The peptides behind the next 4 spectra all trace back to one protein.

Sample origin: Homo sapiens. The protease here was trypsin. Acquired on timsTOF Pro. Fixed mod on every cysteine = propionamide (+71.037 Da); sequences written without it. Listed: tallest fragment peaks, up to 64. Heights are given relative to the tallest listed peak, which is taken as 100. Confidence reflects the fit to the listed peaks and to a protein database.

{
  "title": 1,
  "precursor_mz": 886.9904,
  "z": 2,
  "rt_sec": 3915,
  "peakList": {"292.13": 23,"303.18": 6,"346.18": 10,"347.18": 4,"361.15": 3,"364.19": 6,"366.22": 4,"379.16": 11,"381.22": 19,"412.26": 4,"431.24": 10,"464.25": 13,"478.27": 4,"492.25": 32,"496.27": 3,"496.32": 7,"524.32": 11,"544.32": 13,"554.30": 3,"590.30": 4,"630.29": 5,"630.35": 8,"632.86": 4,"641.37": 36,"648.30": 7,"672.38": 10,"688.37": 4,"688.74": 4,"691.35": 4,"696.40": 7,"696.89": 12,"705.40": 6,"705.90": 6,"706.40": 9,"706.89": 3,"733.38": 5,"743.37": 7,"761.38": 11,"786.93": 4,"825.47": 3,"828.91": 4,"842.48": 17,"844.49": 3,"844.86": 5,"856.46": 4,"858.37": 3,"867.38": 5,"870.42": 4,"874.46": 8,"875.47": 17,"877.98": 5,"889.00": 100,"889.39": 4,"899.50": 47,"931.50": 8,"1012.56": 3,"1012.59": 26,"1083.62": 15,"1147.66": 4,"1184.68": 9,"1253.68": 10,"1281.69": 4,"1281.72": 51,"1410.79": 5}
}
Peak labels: 303.18 = y2 +QR; 431.24 = y3 +Q; 544.32 = y4 +L; 672.38 = y5 +Q; 842.48 = y7 +GL; 899.50 = y8 +G; 1012.59 = y9 +L; 1083.62 = y10 +A; 1184.68 = y11 +T; 1281.72 = y12 +P; 641.37 = y12++; 705.40 = y13++ +Q; 786.93 = y14++ +Y; 364.19 = b3 +ISY; 492.25 = b4 +Q; 761.38 = b7 +PTA; 874.46 = b8 +L; 931.50 = b9 +G; 825.47 = y7-NH3; 632.86 = y12-NH3++; 696.40 = y13-H2O++; 696.89 = y13-NH3++; 346.18 = b3-H2O; 743.37 = b7-H2O; 856.46 = b8-H2O; 464.25 = a4; 733.38 = a7; 877.98 = prec-H2O++; 292.13 = internal YQ; 361.15 = internal SYQ-H2O; 379.16 = internal SYQ; 412.26 = internal GLQL; 705.90 = y13++ isotope; 706.40 = y13++ 2nd isotope
Peptide call: ISYQPTALGGLQLQQR 99%

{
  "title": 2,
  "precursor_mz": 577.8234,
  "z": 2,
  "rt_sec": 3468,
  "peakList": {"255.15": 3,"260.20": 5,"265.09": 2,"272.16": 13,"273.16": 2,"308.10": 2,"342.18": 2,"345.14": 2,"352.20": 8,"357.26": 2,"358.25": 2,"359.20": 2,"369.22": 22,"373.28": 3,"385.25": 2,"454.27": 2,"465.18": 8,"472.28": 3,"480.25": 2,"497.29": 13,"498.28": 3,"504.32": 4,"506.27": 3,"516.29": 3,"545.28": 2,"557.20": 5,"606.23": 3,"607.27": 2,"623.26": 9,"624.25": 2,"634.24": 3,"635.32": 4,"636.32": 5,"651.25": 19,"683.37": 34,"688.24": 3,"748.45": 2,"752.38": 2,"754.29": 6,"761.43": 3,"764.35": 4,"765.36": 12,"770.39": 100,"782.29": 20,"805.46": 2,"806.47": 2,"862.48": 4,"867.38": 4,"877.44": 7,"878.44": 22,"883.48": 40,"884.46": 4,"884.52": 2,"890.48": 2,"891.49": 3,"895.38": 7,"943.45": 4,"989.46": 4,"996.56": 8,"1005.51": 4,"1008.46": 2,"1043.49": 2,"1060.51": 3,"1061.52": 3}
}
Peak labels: 369.22 = y3 +PPR; 497.29 = y4 +Q; 683.37 = y5 +W; 342.18 = y5++; 770.39 = y6 +S; 996.56 = y8 +LI; 272.16 = b3 +SAL; 385.25 = b4 +I; 472.28 = b5 +S; 883.48 = b8 +WQP; 255.15 = y2-NH3; 352.20 = y3-NH3; 480.25 = y4-NH3; 752.38 = y6-H2O; 454.27 = b5-H2O
Peptide call: SALISWQPPR 99%

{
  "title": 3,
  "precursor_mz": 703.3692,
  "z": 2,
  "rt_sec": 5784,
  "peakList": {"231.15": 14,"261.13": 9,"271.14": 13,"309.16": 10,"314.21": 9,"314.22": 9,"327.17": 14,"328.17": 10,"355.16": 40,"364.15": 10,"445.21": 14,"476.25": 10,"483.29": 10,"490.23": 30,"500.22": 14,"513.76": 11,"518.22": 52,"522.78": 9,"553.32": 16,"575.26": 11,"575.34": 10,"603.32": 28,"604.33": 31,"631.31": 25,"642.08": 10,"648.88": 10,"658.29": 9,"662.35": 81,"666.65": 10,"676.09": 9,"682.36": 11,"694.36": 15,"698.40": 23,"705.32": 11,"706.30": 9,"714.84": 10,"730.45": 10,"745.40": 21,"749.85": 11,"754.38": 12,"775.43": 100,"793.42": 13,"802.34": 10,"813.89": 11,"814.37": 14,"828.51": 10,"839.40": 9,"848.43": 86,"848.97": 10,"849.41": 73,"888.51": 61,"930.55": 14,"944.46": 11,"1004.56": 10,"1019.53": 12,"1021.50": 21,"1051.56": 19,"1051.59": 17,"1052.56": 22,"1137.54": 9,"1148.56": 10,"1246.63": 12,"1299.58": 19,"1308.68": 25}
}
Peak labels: 476.25 = y4; 662.35 = y6 +SV; 775.43 = y7 +I; 888.51 = y8 +I; 1051.59 = y9 +Y; 1308.68 = y12 +GAE; 355.16 = b4; 518.22 = b5 +Y; 631.31 = b6 +I; 500.22 = b5-H2O; 490.23 = a5; 603.32 = a6; 694.36 = prec-H2O++; 314.21 = internal IIS; 364.15 = internal AEY
Peptide call: PGAEYIISVTAER 99%

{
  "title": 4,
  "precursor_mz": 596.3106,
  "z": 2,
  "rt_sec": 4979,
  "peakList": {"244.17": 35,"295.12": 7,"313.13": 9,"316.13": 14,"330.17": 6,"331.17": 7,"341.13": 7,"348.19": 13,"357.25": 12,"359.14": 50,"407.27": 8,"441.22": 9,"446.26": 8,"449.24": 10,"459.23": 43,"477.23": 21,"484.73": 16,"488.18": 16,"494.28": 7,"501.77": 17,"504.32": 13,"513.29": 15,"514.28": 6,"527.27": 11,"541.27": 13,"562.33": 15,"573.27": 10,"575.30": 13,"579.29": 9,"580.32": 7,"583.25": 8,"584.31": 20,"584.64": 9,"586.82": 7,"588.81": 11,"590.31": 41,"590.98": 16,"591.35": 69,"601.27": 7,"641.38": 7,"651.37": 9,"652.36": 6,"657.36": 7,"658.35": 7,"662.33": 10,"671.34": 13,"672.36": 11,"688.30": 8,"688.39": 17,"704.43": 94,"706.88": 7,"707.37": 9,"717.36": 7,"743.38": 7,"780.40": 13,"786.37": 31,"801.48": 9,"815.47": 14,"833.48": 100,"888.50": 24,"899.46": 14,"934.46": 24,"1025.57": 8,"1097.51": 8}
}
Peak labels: 244.17 = y2 +PK; 357.25 = y3 +I; 504.32 = y4 +F; 591.35 = y5 +S; 704.43 = y6 +I; 833.48 = y7 +E; 359.14 = b3 +DGW; 488.18 = b4 +E; 601.27 = b5 +I; 688.30 = b6 +S; 815.47 = y7-H2O; 501.77 = y8-NH3++; 341.13 = b3-H2O; 583.25 = b5-H2O; 573.27 = a5; 316.13 = internal WE; 330.17 = internal EIS; 348.19 = internal ISF; 477.23 = internal EISF
Peptide call: DGWEISFIPK 99%

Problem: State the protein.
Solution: Tenascin-R (TNR, Q92752).

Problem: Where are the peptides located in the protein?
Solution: ISYQPTALGGLQLQQR (357-372), DGWEISFIPK (443-452), PGAEYIISVTAER (746-758), SALISWQPPR (1056-1065).

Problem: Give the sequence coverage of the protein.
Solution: A total of 49 of 1358 residues (4%).